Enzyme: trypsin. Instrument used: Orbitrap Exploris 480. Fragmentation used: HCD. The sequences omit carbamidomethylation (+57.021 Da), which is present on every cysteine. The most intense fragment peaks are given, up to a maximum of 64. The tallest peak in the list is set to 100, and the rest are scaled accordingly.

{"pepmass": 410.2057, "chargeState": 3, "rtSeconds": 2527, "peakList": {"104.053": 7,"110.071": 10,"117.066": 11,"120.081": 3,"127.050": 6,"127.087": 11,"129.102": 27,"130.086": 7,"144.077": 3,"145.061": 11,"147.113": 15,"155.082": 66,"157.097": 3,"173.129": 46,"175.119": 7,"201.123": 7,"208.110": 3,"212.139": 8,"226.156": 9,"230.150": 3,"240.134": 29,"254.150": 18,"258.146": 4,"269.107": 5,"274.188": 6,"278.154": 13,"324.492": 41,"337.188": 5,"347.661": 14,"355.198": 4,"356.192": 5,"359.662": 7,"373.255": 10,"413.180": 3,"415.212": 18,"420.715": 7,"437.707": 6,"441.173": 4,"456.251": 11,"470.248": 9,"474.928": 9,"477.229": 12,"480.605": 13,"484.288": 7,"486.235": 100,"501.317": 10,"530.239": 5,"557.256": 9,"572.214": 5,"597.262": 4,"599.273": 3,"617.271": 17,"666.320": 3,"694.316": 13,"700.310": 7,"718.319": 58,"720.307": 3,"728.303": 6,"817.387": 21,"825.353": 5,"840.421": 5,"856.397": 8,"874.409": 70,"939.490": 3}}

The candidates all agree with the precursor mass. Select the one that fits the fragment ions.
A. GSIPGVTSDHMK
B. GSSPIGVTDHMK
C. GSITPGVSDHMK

Option A. Matched b and y ions per candidate: 15 for A, 6 for B and 10 for C.

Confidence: 0.99
Peak annotations: 147.11 y1, 278.15 y2, 415.21 y3, 208.11 y3 2+, 530.24 y4, 617.27 y5, 718.32 y6, 359.66 y6 2+, 817.39 y7, 874.41 y8, 437.71 y8 2+, 486.24 y9 2+, 324.49 y9 3+, 145.06 b2, 258.15 b3, 355.20 b4, 129.10 y1-H2O, 130.09 y1-NH3, 700.31 y6-H2O, 856.40 y8-H2O, 477.23 y9-H2O 2+, 127.05 b2-H2O, 240.13 b3-H2O, 337.19 b4-H2O, 117.07 a2, 230.15 a3, 127.09 int(PG-CO), 155.08 int(PG), 157.10 int(GV), 173.13 int(SI-CO), 201.12 int(SI), 254.15 int(PGV), 269.11 int(HM), 441.17 int(TSDH), 557.26 int(PGVTSD), 104.05 immonium M, 110.07 immonium H